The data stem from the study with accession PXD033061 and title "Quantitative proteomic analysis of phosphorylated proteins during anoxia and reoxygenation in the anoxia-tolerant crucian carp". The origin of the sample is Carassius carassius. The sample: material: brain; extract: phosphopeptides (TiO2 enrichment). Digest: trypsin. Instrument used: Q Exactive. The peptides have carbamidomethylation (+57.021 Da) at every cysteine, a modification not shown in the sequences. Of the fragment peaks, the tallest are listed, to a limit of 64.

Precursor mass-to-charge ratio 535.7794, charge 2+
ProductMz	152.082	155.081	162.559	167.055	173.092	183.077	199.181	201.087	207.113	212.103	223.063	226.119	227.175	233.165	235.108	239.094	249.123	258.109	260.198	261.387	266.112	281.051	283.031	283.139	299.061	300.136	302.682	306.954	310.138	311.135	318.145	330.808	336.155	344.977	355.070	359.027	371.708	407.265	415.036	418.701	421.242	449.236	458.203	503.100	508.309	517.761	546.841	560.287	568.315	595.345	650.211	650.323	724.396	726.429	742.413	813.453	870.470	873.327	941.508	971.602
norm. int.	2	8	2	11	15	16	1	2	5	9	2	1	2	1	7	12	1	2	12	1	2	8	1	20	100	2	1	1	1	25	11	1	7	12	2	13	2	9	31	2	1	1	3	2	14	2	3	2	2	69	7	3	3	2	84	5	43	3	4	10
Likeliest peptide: EAGAFSTFLK
Reliability: 0.99
PTMs: none | Formula: C50H75N11O15 | Error: -0.2 ppm | Explained intensity: 54% | Bonds covered: 8 of 9 | Stretches of unproven order: L9-K10
What each peak is: 173.092 -> a2 | 183.077 -> b2-18 | 201.087 -> b2 | 207.113 -> int. FS-28 | 235.108 -> int. FS | 249.123 -> int. TF | 258.109 -> b3 | 260.198 -> y2 | 311.135 -> b4-18 | 318.145 -> int. FST-18 | 336.155 -> int. FST | 371.708 -> y6^2+ | 407.265 -> y3 | 449.236 -> int. STFL | 458.203 -> b5-18 | 508.309 -> y4 | 595.345 -> y5 | 724.396 -> y6-18 | 742.413 -> y6 | 813.453 -> y7 | 870.470 -> y8 | 941.508 -> y9